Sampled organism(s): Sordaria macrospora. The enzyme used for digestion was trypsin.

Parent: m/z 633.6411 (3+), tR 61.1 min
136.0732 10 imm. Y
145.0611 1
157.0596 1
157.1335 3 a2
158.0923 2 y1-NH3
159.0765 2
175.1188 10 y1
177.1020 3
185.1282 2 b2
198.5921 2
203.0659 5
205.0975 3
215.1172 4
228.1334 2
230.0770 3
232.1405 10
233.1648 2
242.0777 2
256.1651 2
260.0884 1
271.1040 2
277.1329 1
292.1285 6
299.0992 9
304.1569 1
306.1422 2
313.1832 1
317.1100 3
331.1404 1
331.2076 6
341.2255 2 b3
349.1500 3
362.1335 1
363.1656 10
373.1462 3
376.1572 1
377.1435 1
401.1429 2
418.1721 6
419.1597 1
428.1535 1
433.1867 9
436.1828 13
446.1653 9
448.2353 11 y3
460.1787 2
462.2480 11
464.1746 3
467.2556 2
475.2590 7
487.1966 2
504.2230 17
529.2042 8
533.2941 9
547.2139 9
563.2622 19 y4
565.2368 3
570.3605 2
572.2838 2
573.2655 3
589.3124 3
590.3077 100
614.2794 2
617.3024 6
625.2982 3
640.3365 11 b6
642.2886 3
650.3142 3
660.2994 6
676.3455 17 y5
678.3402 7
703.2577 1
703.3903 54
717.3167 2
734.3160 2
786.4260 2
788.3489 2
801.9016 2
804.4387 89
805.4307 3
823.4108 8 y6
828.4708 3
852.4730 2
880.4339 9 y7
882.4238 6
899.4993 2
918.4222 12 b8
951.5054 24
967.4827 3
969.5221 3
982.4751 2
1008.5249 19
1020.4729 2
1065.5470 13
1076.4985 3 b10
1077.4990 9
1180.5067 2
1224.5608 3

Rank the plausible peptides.
ALRPSDYDTGFLDC(cam)LR
Conf.: 99%

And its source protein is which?
Glucosamine 6-phosphate N-acetyltransferase (SMACR_06815, A0A8S8ZI87), residues 29 to 44.

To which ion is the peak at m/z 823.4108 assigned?
The ion at m/z 823.4108 is y6, corresponding to the last 6 residues (FLDCLR), charge 1+.

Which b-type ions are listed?
b2, b3, b6, b8 and b10.